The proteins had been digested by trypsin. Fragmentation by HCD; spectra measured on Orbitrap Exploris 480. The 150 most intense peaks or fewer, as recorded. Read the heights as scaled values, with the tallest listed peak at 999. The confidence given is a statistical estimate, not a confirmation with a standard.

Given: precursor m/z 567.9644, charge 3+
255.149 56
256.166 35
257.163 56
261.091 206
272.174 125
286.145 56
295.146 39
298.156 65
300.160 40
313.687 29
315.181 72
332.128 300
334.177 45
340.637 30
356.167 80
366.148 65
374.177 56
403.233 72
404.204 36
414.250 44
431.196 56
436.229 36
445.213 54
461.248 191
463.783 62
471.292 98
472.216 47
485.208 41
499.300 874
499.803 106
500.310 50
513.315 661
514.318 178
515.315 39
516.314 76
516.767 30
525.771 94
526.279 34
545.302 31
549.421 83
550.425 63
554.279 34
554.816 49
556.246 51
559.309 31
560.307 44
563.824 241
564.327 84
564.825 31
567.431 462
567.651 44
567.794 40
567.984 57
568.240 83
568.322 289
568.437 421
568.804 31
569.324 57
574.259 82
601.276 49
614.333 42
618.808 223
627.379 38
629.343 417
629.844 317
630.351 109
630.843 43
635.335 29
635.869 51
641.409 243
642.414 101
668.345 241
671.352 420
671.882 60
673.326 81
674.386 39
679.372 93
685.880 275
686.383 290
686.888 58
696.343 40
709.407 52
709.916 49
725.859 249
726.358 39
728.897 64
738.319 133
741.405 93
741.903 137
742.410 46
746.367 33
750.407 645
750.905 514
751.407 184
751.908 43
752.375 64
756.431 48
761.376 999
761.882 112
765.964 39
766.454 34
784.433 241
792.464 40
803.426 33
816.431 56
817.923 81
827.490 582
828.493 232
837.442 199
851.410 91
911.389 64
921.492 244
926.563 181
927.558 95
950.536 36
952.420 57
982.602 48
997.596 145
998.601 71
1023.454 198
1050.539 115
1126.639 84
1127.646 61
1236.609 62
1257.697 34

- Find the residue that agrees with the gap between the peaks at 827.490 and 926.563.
  Observed 99.073, residue mass 99.068, matched to valine (V).

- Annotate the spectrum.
  y5 = 513.315, y5++ = 257.163, y6 = 641.409, y7 = 827.490, y7++ = 414.250, y8 = 926.563, y8++ = 463.783, y9 = 997.596, y9++ = 499.300, y10 = 1126.639, y10++ = 563.824, y11++ = 629.343, y12++ = 685.880, y13++ = 750.407, b3 = 332.128, b4 = 445.213, y10-H2O++ = 554.816, y13-H2O++ = 741.405, y13-NH3++ = 741.903, int ME = 261.091, int WK = 315.181, int MEL-H2O = 356.167, int MEL = 374.177, int MEAV = 431.196, y9++ iso1 = 499.803, y9++ iso2 = 500.310, y5 iso1 = 514.318, y10++ iso1 = 564.327, y10++ iso2 = 564.825, y11++ iso1 = 629.844, y11++ iso2 = 630.351, y6 iso1 = 642.414, y12++ iso1 = 686.383, y12++ iso2 = 686.888, y13-NH3++ iso1 = 742.410, y13++ iso1 = 750.905, y13++ iso2 = 751.407, y13++ iso3 = 751.908, y7 iso1 = 828.493, y8 iso1 = 927.558, y9 iso1 = 998.601, y10 iso1 = 1127.646

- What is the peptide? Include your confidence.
  AMELMEAVWKPAVAR
ID confidence: very high
Next best: none close

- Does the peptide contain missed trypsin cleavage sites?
  It has none.

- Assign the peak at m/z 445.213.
  m/z 445.213 = b4; the first 4 residues (AMEL), charge 1+.